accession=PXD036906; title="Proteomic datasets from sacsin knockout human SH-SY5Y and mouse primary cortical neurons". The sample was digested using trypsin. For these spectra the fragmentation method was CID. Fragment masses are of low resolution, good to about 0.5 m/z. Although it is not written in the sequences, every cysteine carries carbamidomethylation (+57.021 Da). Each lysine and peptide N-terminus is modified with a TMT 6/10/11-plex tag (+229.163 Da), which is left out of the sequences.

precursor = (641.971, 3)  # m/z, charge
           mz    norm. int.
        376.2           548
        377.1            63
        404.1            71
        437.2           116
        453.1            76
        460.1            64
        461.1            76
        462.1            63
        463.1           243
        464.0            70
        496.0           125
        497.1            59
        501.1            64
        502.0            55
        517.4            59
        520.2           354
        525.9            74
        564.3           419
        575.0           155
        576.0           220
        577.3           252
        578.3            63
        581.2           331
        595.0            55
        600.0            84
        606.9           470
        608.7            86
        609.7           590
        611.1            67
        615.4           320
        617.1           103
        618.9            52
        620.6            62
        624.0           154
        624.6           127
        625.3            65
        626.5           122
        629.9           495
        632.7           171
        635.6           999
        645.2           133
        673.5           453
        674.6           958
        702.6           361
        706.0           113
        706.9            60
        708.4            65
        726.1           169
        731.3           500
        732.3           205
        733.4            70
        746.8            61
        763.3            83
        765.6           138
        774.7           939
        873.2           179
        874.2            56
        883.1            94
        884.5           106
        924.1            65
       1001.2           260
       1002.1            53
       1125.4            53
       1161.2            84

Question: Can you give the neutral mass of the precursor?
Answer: Evaluating 3 × (m/z − 1.00728) gives 1922.891 Da.

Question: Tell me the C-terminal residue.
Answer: Lysine, written K.

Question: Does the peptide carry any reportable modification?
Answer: None to report.

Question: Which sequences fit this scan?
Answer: SDYMFQCGADGSK
Confidence in the match: almost certain

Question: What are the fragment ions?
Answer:
376.2: y(1)
463.1: y(2)
520.2: y(3)
706.0: y(5)
763.3: y(6)
600.0: y(9)++
746.8: y(11)++
595.0: b(3)
726.1: b(4)
873.2: b(5)
437.2: b(5)++
1001.2: b(6)
501.1: b(6)++
1161.2: b(7)
581.2: b(7)++
609.7: b(8)++
645.2: b(9)++
702.6: b(10)++
731.3: b(11)++
774.7: b(12)++
617.1: y(4)-H2O
453.1: y(7)-H2O++
765.6: b(12)-H2O++
404.1: a(2)
377.1: y(1) 13C
464.0: y(2) 13C
706.9: y(5) 13C
874.2: b(5) 13C
1002.1: b(6) 13C

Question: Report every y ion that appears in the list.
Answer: y1, y2, y3, y5, y6, y9 and y11.

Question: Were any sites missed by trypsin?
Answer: None were missed.